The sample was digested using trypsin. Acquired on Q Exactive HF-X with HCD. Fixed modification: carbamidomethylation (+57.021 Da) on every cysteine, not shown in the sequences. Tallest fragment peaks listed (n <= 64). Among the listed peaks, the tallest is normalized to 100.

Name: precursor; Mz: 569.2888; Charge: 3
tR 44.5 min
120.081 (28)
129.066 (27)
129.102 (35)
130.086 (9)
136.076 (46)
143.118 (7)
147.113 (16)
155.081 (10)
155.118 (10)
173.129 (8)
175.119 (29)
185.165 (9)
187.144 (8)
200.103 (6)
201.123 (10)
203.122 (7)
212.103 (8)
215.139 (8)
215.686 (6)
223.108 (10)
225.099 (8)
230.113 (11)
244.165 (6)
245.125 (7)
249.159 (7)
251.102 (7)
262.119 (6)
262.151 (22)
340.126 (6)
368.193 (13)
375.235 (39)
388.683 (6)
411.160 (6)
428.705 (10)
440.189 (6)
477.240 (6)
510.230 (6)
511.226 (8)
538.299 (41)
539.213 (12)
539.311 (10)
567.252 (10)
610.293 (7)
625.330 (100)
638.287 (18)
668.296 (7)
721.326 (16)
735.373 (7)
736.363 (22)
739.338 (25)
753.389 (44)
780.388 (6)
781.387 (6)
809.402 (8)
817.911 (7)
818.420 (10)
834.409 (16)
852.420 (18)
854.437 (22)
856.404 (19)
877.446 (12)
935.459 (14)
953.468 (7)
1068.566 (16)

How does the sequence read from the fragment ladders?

A precursor at m/z 569.2888 with charge 3+ means a neutral mass of 1704.845 Da.

y-ion ladder, read starting at the C-terminus, from H2O plus a proton (19.018):
y1 175.119: +156.101 = R
y2 262.151: +87.032 = S
y3 375.235: +113.084 = L/I
y4 538.299: +163.064 = Y
y5 625.330: +87.031 = S
y6 753.389: +128.059 = Q
y7 854.437: +101.048 = T
y9 1068.566: +214.129 = a gap that could be L/I + T
What is left from the last y ion to MH+: 637.29 = an open gap

The b-ion series, read from the N-terminus, with a start of 1.007 (one proton):
b ion 129.066: +128.059 = a gap that could be Q, or A + G
b ion 200.103: +71.037 = A
b ion 638.287: +438.184 = an open gap
b ion 739.338: +101.051 = T
b ion 852.420: +113.082 = L/I
b ion 953.468: +101.048 = T

These singly charged ions give only part of the sequence: [gap 128.059]A[gap 438.184]TLTQSYLSR. L is written for L/I.

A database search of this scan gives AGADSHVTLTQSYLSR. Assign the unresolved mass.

128.059 = AG (calculated 128.059)
438.184 = DSHV (calculated 438.186)
The whole peptide comes to 1704.843 Da, against 1704.845 measured.

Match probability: 99%
Peaks accounted for:
y5: 625.330
Imm-Y: 136.076
y6: 753.389
y4: 538.299
y3: 375.235
y1: 175.119
b2: 129.066
b8: 739.338
y6-NH3: 736.363
y7: 854.437
y2: 262.151
b9: 852.420
b7: 638.287
b8-H2O: 721.326
b9-H2O: 834.409
y9: 1068.566
b10-H2O: 935.459
y6-H2O²⁺: 368.193
TQ internal: 230.113
VT internal: 201.123
SY-CO internal: 223.108
y15²⁺ isotope: 818.420
VT-CO internal: 173.129
TL-CO internal: 187.144
y15-NH3²⁺: 809.402
TQ-H2O internal: 212.103
SH internal: 225.099
TL internal: 215.139
y2-NH3: 245.125
a7: 610.293
b10: 953.468
y6-H2O: 735.373
y15²⁺: 817.911
SY internal: 251.102
b3: 200.103
DSH internal: 340.126
y14-H2O²⁺: 780.388
ADSH internal: 411.160
b10²⁺: 477.240